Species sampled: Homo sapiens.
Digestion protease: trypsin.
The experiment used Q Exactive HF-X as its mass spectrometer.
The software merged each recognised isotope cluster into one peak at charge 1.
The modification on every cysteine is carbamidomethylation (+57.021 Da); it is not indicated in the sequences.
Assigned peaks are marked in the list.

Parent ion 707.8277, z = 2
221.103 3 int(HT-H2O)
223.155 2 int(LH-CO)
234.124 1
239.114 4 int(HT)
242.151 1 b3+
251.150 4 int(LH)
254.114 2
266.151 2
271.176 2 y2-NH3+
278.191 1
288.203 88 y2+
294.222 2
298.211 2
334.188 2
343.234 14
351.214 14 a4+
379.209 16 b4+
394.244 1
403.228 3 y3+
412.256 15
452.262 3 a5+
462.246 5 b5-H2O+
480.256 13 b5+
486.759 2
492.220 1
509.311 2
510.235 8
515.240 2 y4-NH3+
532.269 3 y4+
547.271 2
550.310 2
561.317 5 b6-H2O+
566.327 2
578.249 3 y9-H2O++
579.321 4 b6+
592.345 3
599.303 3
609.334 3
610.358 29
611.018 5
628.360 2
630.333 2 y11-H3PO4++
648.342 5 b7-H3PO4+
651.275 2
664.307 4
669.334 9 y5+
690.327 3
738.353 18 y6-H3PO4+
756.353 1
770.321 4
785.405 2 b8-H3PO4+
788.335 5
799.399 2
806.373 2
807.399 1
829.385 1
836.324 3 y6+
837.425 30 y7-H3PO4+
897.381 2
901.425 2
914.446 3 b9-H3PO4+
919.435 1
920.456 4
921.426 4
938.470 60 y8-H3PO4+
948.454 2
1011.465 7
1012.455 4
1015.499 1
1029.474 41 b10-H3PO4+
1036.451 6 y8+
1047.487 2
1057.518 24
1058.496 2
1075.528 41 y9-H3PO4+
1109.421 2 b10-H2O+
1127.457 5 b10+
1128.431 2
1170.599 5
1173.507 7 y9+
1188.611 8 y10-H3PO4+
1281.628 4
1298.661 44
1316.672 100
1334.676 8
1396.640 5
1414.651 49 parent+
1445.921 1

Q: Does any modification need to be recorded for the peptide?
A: Yes. Modification entry: phosphorylation on S7.

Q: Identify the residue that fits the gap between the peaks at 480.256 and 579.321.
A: The spacing comes out at 99.065. That corresponds to valine (V), residue mass 99.068.

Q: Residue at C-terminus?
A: R = arginine.

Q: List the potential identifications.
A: {"GALHTVS[Phospho]HEDIR": "99%"}

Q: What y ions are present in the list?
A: y2, y3, y4, y5, y6, y8 and y9.